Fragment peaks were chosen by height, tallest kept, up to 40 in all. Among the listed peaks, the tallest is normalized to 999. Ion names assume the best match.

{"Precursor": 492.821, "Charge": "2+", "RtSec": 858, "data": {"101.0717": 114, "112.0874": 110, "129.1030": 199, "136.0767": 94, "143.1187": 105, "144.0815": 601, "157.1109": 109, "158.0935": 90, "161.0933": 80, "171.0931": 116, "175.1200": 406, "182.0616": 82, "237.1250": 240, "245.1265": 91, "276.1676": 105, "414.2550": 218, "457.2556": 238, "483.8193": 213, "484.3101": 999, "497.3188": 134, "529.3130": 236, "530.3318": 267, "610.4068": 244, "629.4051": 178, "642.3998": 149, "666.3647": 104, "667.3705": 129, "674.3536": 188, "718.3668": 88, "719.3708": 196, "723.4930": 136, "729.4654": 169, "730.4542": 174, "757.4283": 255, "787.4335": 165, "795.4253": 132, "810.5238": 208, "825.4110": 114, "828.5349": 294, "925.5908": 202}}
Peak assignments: 101.0717 is immonium Q, 112.0874 is immonium R-17, 157.1109 is y1-18, 158.0935 is y1-17, 175.1200 is y1, 245.1265 is y2-17, 483.8193 is precursor-18^2+, 484.3101 is precursor-17^2+, 497.3188 is b4, 610.4068 is b5, 723.4930 is b6, 729.4654 is y6, 810.5238 is b7, 828.5349 is y7
Best hit: RVIQILSR, 99%
Modifications: none | Cleavages seen: 6 of 7 | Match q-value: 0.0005 | Source protein: Chaperone protein ClpB (clpB, A0A8S0WGE1) | Residues: 192-199 | Organism: Acididesulfobacillus acetoxydans | Neutral mass: 983.627 Da

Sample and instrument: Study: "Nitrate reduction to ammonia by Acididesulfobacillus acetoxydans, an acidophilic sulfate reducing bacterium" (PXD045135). The material is from Acididesulfobacillus acetoxydans. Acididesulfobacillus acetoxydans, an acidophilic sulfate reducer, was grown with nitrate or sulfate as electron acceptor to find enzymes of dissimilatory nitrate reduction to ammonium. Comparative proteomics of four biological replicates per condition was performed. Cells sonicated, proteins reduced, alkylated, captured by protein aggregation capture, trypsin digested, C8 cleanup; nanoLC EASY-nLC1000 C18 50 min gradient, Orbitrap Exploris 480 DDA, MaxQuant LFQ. Experimental condition: strain: DSM 29876; material: cells; medium: anoxic basal medium with glycerol and yeast extract; time: mid-exponential phase; treatment: nitrate as electron acceptor (20 mM nitrate). Proteolysis was carried out with trypsin. Recorded with HCD fragmentation (instrument: Orbitrap Exploris 480).